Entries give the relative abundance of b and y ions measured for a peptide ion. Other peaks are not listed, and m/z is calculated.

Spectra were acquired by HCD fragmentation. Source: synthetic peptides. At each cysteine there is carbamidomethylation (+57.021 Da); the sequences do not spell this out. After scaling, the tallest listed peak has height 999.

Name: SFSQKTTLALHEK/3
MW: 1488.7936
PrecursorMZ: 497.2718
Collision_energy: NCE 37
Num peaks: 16
147.113 82 y1
207.111 999 y3 2+
235.108 104 b2
276.155 75 y2
299.171 17 y5 2+
413.214 227 y3
520.809 42 y9 2+
526.298 107 y4
597.336 195 y5
628.354 32 y11 2+
679.341 25 b6
710.420 90 y6
780.389 23 b7
811.467 101 y7
912.515 157 y8
1040.610 72 y9

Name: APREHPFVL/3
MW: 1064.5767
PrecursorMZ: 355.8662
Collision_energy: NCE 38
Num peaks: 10
132.102 200 y1
169.097 13 b2
231.170 5 y2
296.154 114 b5 2+
325.198 52 b3
344.680 76 b6 2+
418.214 10 b7 2+
454.241 119 b4
591.300 999 b5
835.421 9 b7

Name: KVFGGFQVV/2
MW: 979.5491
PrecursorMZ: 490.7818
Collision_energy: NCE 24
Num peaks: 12
118.086 310 y1
217.155 260 y2
228.171 48 b2
318.679 22 b6 2+
375.239 72 b3
382.708 390 b7 2+
432.242 115 b8 2+
489.282 31 b5
636.350 156 b6
753.393 32 y7
764.409 999 b7
863.477 615 b8

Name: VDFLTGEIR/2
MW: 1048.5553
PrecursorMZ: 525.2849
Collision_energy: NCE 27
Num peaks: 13
175.119 45 y1
215.103 280 b2
288.161 10 y5 2+
288.203 125 y2
362.171 303 b3
417.246 19 y3
418.237 81 y7 2+
474.267 298 y4
475.255 69 b4
575.315 999 y5
688.399 449 y6
835.467 465 y7
950.494 300 y8